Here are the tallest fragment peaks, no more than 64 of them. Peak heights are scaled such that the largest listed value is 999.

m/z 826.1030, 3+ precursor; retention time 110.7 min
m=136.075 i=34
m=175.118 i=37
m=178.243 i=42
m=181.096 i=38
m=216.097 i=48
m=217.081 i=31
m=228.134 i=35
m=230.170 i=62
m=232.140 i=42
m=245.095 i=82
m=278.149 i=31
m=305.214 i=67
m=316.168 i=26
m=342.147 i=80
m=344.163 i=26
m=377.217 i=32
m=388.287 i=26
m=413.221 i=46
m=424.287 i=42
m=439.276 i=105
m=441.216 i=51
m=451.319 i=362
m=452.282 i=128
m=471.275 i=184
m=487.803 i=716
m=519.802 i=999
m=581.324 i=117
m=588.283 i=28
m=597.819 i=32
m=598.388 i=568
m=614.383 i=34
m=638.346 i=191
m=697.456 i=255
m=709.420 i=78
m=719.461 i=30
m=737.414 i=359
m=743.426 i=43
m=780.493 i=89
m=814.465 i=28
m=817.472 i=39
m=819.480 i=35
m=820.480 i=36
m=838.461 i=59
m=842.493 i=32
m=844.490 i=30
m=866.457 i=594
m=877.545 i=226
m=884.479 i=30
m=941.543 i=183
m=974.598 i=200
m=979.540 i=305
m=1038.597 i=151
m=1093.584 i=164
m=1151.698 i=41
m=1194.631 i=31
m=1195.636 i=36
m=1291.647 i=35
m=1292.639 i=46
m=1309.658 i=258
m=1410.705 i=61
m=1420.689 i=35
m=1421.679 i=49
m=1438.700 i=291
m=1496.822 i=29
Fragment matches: 451.319 [y(1)], 598.388 [y(2)], 697.456 [y(3)], 844.490 [y(4)], 941.543 [y(5)], 471.275 [y(5)^2+], 1038.597 [y(6)], 519.802 [y(6)^2+], 452.282 [b(1)], 581.324 [b(2)], 638.346 [b(3)], 737.414 [b(4)], 866.457 [b(5)], 979.540 [b(6)], 1093.584 [b(7)], 1194.631 [b(8)], 1309.658 [b(9)], 1438.700 [b(10)], 780.493 [y(4)-CH4SO], 877.545 [y(5)-CH4SO], 439.276 [y(5)-CH4SO^2+], 974.598 [y(6)-CH4SO], 487.803 [y(6)-CH4SO^2+], 1291.647 [b(9)-H2O], 1292.639 [b(9)-NH3], 1420.689 [b(10)-H2O], 1421.679 [b(10)-NH3], 424.287 [a(1)], 709.420 [a(4)], 838.461 [a(5)], 1410.705 [a(10)], 216.097 [int NT], 217.081 [int TD], 228.134 [int LN], 245.095 [int PM(+15.99)], 342.147 [int PPM(+15.99)], 344.163 [int PM(+15.99)V], 441.216 [int PPM(+15.99)V], 588.283 [int PPM(+15.99)VF], 305.214 [cleaved tag], 1195.636 [b(8) iso1]
Top hit: (+304.21)-FEGVELNTDEPPM(+15.99)VFK(+304.21), 99%
PTMs: a TMTpro tag on the N-terminus, oxidation on M13 and a TMTpro tag on K16; Chemical formula: C100[13C]14H176N20[15N]4O34S; Mass error: +0.8 ppm; Intensity explained: 90%; Backbone bonds with an ion: 15 of 15; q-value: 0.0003; Protein match: Ubiquitin carboxyl-terminal hydrolase 14 (USP14, P54578); Residues: 15-30; Species: Homo sapiens; Order taken from the database: none

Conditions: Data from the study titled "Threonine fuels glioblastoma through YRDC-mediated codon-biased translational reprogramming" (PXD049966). The origin of the sample is Homo sapiens. The study asks how threonine and the tRNA t6A-modifying enzyme YRDC support elevated translation in glioblastoma stem cells. Proteomes of patient-derived glioblastoma stem cells grown in control or threonine-altered medium were compared using multiplexed TMTpro labelling. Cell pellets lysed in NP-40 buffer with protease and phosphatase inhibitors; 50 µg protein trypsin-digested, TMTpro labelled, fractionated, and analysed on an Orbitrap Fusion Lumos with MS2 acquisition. Digestion: trypsin. Measured on Orbitrap Fusion Lumos (HCD).